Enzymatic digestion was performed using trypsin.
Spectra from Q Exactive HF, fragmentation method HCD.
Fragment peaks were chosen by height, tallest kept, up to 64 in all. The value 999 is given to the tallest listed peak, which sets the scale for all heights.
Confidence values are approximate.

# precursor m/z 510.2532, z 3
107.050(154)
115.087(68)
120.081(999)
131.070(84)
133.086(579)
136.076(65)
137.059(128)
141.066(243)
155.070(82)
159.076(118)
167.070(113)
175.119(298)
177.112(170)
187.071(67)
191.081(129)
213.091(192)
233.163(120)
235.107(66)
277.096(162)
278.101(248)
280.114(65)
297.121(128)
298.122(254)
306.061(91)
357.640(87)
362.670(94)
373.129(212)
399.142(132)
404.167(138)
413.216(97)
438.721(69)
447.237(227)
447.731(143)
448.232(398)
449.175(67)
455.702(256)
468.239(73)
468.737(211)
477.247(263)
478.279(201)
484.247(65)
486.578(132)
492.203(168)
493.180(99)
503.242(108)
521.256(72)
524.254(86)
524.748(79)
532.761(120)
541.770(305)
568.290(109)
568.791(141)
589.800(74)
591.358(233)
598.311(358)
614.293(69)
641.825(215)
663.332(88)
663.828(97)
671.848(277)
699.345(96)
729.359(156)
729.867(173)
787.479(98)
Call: ADFLEQPVLGFVR, carrying a calcium ion in place of two protons (+37.947 Da) at an undetermined site
Probability: 90%
Other candidates: -
Observed mass: 1527.738 Da
Matched peaks: imm(F) at 120.081, a2 at 159.076, y1 at 175.119, b2 at 187.071, y11³⁺ at 448.232, y4 at 478.279, y12³⁺ at 486.578, y9-H2O²⁺ at 532.761, y9²⁺ at 541.770, y10-NH3²⁺ at 589.800, y5 at 591.358, y10²⁺ at 598.311, y11-NH3²⁺ at 663.332, y11-NH3²⁺ M+1 at 663.828, y11²⁺ at 671.848, y12²⁺ at 729.359, y12²⁺ M+1 at 729.867, y7 at 787.479